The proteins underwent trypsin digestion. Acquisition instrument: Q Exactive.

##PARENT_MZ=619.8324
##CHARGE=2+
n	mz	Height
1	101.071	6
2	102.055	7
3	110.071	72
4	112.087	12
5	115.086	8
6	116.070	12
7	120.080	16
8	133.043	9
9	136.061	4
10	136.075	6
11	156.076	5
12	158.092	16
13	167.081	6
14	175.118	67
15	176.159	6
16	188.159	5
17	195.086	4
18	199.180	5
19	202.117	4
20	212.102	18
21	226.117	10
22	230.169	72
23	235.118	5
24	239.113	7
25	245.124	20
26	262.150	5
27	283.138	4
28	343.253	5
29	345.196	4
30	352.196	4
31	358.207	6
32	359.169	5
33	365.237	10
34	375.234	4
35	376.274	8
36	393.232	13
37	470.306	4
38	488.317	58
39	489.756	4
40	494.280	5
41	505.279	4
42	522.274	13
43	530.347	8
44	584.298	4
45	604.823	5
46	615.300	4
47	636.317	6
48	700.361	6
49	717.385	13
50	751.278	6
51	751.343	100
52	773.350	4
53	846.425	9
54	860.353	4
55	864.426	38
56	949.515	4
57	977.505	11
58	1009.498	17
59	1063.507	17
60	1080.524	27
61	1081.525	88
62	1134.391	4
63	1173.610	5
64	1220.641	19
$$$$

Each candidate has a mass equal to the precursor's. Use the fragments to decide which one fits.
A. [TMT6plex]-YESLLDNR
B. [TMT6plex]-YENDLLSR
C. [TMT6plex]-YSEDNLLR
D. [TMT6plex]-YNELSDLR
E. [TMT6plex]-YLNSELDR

The answer is B. How many b and y ions match? 5 for A, 12 for B, 3 for C, 4 for D and 4 for E.

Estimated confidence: 0.99
Annotation: 751.34 = b_4+, 230.17 = cleaved tag, 175.12 = y_1+, 488.32 = y_4+, 864.43 = b_5+, 245.12 = y_2-NH3+, 158.09 = y_1-NH3+, 717.39 = y_6+, 393.23 = b_1+, 522.27 = b_2+, 112.09 = immonium R-NH3, 977.51 = b_6+, 365.24 = a_1+, 846.43 = y_7+, 102.06 = immonium E, 358.21 = y_3-NH3+, 700.36 = y_6-NH3+, 136.08 = immonium Y, 636.32 = b_3+, 262.15 = y_2+, 494.28 = a_2+, 470.31 = y_4-H2O+, 949.52 = a_6+, 375.23 = y_3+